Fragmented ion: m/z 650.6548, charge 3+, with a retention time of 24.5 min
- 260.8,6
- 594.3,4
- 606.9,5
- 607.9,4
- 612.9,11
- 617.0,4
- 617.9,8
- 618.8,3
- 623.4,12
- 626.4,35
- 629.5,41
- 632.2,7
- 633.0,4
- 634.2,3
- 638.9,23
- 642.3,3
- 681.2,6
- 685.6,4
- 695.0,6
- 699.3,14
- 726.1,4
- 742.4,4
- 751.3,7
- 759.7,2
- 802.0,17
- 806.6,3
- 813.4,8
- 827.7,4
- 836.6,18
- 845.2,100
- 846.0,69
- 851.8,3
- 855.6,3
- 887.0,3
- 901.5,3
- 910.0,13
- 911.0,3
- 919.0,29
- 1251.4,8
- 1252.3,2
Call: LM(+15.99)STIHPEGNQFM(+15.99)IATK (confidence 0.99)
Calculated monoisotopic mass: 1948.9387 Da; Share of listed intensity explained: 55%; Bonds covered: 8 of 16; Protein: P-type Ca(2+) transporter (C8U37_10563, A0A2T5IMW7); Residues: 426-442; Order not shown by the fragments: T4-I5, P7-Q11, F12-M13, I14-A15, T16-K17
Assignments: y15++ 845.2; y11++ 626.4; y16++ 919.0; y15-H2O++ or y15-NH3++ 836.6; y14++ 802.0; b6 699.3; y16-H2O++ 910.0; b11++ or y16+++ 612.9; y11 1251.4; b6-H2O 681.2; b2 260.8; y12++ 695.0; y13-H2O++ 742.4; y6 726.1; b15++ 851.8; y11 13C 1252.3; b13++ 759.7

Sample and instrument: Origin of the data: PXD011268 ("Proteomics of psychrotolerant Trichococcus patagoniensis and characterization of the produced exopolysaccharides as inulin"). Sample: Trichococcus patagoniensis. Sample conditions: strain: DSM 18806T; material: cells; treatment: growth at 30 °C; extract: French press lysate, in-gel tryptic digest; fraction: gel slice a. Digest: trypsin. Spectra from LTQ Orbitrap, fragmentation method CID. MS2 resolution: low (0.5 m/z tolerance).